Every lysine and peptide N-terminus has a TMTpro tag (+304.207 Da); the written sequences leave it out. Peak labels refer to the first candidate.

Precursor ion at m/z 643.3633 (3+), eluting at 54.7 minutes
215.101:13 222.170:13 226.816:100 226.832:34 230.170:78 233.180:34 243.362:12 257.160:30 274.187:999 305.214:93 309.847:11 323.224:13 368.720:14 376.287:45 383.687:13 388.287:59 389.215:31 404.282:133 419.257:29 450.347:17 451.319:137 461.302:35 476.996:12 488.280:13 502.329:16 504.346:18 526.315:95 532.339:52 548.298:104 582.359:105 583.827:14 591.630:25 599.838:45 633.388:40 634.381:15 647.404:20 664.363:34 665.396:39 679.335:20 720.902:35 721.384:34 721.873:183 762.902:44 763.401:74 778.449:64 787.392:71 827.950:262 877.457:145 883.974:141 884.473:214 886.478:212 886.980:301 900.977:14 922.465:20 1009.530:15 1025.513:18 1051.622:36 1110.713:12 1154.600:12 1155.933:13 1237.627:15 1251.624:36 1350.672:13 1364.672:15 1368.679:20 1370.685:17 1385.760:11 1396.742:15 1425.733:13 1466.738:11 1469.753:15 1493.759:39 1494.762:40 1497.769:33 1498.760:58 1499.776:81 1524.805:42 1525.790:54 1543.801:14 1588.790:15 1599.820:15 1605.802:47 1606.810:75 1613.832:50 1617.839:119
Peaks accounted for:
y2 274.19
y3 389.22
y4 488.28
y6 1051.62
y6(2+) 526.32
y7(2+) 583.83
y9 1396.74
y11 1524.81
y11(2+) 762.90
b1 404.28
b2 461.30
b3 532.34
b4 633.39
b6 877.46
b8(2+) 720.90
b10(2+) 827.95
y2-NH3 257.16
a1 376.29
a3 504.35
int KVD 647.40
int DMKV 778.45
tag ion 305.21
y11(2+)+i 763.40
Putative IDs:
1. VGATEDMKVDVR (confidence 99%)
Molecular formula: C70[13C]14H144N18[15N]4O26S; Calculated mass: 1927.0694 Da; Mass error: -0.7 ppm; Matched intensity: 43%; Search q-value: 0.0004; Protein match: Regulator protein pilR (pilR, Q6MMW0); Location: 267-278; Organism: Bdellovibrio bacteriovorus; Measured neutral mass: 1927.068 Da; Stretches of unproven order: M7-K8, V11-R12

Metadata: The origin of the sample is Bdellovibrio bacteriovorus HD100. Sample details: strain: HD100 and K-12 MG1655; material: cell pellet; genotype: wild type; medium: Ca/HEPES buffer. Protease used: trypsin. Spectra from Orbitrap Fusion Lumos.